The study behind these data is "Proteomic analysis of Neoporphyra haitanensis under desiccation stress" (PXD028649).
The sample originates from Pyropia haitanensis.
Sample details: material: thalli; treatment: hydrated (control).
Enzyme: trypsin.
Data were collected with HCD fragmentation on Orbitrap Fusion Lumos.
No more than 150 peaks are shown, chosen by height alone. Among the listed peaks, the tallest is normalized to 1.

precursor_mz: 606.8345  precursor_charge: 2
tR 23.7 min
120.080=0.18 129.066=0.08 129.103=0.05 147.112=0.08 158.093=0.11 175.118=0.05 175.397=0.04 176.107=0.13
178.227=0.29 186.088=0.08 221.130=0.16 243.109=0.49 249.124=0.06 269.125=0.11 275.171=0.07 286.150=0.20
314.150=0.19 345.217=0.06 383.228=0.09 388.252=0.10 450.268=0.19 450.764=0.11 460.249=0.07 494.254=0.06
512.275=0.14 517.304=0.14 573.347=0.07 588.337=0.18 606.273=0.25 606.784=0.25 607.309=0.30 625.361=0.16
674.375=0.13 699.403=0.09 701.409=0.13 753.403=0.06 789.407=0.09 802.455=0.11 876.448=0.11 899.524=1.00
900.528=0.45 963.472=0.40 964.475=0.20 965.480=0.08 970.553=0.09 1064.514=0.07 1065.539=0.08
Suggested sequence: GANAPTLAEIQK
Match confidence: 0.99
PTMs: none | Molecular formula: C52H89N15O18 | Calculated mass: 1211.6510 Da | Error: +2.8 ppm | Cleavages seen: 10 of 11 | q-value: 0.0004 | Source protein: Uncharacterized protein (I4F81_011650, A0ACC3CGW6)
Peak assignments: 129.066: b2 | 129.103: y1-H2O | 147.112: y1 | 158.093: int. AN-CO | 186.088: int. AN | 243.109: b3 | 275.171: y2 | 286.150: a4 | 314.150: b4 | 383.228: int. APTL | 388.252: y3 | 450.268: y8++ | 512.275: int. PTLAE | 517.304: y4 | 588.337: y5 | 701.409: y6 | 802.455: y7 | 899.524: y8 | 900.528: y8 isotope | 970.553: y9